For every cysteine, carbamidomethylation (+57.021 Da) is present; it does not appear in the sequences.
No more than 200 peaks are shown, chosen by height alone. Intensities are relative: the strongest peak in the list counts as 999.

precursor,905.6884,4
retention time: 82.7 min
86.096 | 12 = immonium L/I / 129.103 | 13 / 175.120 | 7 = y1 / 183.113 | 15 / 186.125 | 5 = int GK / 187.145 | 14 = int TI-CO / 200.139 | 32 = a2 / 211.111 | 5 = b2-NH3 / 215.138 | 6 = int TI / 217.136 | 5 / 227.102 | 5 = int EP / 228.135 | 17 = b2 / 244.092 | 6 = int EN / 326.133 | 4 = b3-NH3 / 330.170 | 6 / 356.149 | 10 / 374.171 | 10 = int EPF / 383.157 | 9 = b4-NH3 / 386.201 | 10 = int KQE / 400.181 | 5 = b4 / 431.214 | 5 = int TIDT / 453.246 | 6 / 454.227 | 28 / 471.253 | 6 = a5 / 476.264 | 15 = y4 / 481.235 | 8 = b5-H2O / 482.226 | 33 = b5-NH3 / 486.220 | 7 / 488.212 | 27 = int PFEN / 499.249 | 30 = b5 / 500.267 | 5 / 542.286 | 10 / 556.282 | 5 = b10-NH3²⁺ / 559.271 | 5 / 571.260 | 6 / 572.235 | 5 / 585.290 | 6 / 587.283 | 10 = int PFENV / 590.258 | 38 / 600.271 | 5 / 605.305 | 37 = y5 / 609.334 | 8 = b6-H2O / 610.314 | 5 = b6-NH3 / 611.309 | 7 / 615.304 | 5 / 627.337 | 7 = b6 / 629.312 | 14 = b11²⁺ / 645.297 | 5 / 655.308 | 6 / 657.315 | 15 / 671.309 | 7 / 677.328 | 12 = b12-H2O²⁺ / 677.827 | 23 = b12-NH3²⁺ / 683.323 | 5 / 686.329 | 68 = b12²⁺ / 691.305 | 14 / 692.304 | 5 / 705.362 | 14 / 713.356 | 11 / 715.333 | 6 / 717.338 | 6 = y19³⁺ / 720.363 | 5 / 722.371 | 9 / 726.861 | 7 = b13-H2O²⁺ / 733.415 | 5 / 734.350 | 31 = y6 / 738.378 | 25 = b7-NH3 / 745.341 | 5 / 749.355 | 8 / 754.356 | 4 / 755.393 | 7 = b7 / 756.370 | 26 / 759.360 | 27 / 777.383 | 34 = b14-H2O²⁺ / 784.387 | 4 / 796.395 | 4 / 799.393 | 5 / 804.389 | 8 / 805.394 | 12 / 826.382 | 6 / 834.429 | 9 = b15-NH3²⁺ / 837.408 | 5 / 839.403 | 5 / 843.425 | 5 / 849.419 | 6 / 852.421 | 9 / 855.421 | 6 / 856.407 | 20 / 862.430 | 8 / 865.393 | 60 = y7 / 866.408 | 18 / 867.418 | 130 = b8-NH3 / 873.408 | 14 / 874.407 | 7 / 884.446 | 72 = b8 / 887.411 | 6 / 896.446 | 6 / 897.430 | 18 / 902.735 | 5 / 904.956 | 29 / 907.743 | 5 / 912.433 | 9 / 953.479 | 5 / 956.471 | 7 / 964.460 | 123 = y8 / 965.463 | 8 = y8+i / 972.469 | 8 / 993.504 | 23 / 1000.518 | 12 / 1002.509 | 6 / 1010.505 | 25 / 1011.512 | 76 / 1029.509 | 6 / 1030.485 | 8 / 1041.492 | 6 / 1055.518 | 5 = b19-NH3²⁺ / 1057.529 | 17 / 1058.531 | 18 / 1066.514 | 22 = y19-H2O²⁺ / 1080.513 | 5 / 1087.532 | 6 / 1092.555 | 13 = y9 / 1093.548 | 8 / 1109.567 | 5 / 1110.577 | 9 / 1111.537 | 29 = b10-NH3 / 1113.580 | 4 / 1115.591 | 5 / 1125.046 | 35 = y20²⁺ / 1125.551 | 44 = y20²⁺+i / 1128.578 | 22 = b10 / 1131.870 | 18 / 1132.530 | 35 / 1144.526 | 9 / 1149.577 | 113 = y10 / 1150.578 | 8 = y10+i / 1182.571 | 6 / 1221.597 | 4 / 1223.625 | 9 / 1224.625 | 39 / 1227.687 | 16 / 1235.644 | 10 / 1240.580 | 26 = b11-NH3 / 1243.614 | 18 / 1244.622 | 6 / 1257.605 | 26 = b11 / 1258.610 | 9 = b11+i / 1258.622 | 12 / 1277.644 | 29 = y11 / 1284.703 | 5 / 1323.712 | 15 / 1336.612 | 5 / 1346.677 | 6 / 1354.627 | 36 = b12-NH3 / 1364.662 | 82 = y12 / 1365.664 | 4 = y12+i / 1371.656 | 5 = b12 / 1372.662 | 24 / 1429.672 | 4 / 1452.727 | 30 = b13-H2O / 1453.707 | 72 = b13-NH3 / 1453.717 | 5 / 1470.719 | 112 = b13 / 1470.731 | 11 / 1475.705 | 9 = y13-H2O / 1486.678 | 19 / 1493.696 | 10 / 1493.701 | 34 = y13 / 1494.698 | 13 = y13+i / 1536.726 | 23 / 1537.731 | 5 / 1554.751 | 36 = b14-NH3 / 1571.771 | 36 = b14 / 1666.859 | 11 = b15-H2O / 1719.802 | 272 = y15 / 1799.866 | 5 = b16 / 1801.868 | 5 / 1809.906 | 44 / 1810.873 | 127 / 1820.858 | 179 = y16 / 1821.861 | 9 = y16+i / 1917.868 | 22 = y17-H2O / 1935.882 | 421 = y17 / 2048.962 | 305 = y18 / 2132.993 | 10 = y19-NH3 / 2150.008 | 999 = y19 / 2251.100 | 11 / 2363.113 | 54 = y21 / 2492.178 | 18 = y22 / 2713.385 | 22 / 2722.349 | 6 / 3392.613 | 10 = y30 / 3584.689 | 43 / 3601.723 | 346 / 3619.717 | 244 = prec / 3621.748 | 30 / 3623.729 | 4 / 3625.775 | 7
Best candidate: QVDGVKQEPFENVTIDTPEESQGKVMEEMGLR
Estimated confidence: confident
Close rivals: none
Molecular formula: C153H247N41O56S2 | Intensity explained: 71% | Bonds covered: 25 of 31 | Stretches of unproven order: Q1-V2, D3-G4, P9-F10, P18-E19, M29-L31

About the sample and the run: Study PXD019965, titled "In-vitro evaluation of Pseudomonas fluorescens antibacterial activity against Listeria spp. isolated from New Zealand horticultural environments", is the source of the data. The sample analysed here came from Pseudomonas fluorescens. Sample conditions: material: cells; medium: BHI broth; time: 24 h growth; extract: whole-cell lysate, tryptic digest. Proteins were proteolysed with trypsin. What were the spectra measured on? TripleTOF 6600.